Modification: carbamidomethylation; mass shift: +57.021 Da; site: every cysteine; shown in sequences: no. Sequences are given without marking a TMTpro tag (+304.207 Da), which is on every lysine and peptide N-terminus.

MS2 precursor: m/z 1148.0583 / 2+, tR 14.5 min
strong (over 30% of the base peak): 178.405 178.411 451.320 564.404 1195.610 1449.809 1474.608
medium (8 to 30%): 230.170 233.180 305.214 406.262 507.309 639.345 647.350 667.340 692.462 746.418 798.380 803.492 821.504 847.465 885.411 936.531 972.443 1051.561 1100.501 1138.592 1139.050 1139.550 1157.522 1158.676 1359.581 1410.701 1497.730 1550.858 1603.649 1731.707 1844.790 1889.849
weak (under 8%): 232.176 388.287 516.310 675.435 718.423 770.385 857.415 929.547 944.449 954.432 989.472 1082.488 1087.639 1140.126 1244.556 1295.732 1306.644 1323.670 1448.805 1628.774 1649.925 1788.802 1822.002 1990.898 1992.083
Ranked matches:
  TTCMSSQGSDDEQIK (prob. 99%)
Theoretical neutral mass: 2294.1016 Da
Explained intensity: 61%
Bonds covered: 14 of 14
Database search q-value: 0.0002
Measured neutral mass: 2294.102 Da
Order taken from the database: none
Assigned peaks:
ion	m/z
intact tag	305.21
b1+	406.26
y1+	451.32
b2+	507.31
y2+	564.40
a3+	639.35
b3+	667.34
y3-NH3+	675.44
y3+	692.46
a4+	770.39
b4+	798.38
y4-H2O+	803.49
y4+	821.50
a5+	857.42
b5+	885.41
y5+	936.53
a6+	944.45
b6-H2O+	954.43
b6+	972.44
y6+	1051.56
b7-H2O+	1082.49
b7+	1100.50
y7+	1138.59
prec-H2O++	1139.05
prec-NH3++	1139.55
b8+	1157.52
y8+	1195.61
b9+	1244.56
y9-NH3+	1306.64
y9+	1323.67
b10+	1359.58
y10+	1410.70
b11+	1474.61
y11+	1497.73
b12+	1603.65
y12+	1628.77
b13+	1731.71
y13+	1788.80
b14+	1844.79
y14+	1889.85

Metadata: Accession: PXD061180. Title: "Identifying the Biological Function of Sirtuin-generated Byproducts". Source organism: Homo sapiens. Sample details: strain: HCT116; material: cell lysate; extract: soluble fraction after 48-58 °C heat gradient; multiplexed treatments: water control, O-acetyl-ADP-ribose, ADP-ribose, nicotinamide, NAD, AMP (1 mM each). The proteins underwent trypsin digestion. The mass spectrometer used was Orbitrap Fusion Lumos, with HCD as the fragmentation method.